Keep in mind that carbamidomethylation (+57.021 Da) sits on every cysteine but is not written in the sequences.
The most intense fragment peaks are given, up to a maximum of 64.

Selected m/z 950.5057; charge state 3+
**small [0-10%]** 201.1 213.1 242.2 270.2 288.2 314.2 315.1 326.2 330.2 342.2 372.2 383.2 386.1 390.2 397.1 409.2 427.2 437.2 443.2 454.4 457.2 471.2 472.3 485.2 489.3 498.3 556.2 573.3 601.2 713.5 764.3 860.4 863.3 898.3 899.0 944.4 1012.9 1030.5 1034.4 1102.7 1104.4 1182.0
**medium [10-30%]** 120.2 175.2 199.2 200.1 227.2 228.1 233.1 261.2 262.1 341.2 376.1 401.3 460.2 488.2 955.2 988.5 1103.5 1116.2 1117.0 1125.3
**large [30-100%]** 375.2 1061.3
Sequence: LFNLIQPDIACFGEKDFQQLALIR (0.99)
PTMs: only the fixed ones
Elemental formula: C131H205N33O36S
Theoretical neutral mass: 2848.4946 Da
Explained intensity: 55%
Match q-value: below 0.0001
Observed mass: 2848.495 Da
Annotated peaks: 1061.3: y18++, 375.2: b3, 488.2: b4, 1116.2: y19-H2O++, 261.2: b2, 233.1: a2, 1103.5: y9, 1125.3: y19++, 376.1: b3 13C, 955.2: y16++, 120.2: Imm-F, 401.3: y3, 175.2: y1, 988.5: y8, 1182.0: y20++, 601.2: b5, 288.2: y2, 489.3: b4 13C, 270.2: y2-H2O, 898.3: y15++, 1104.4: y9 13C, 454.4: y4-H2O, 383.2: y3-H2O, 573.3: a5, 713.5: y6

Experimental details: The sample material stems from Salmonella phage SPN3US. Proteolytic enzyme: trypsin. Run on Orbitrap Fusion Lumos. Expect fragment mass errors of up to 0.5 m/z.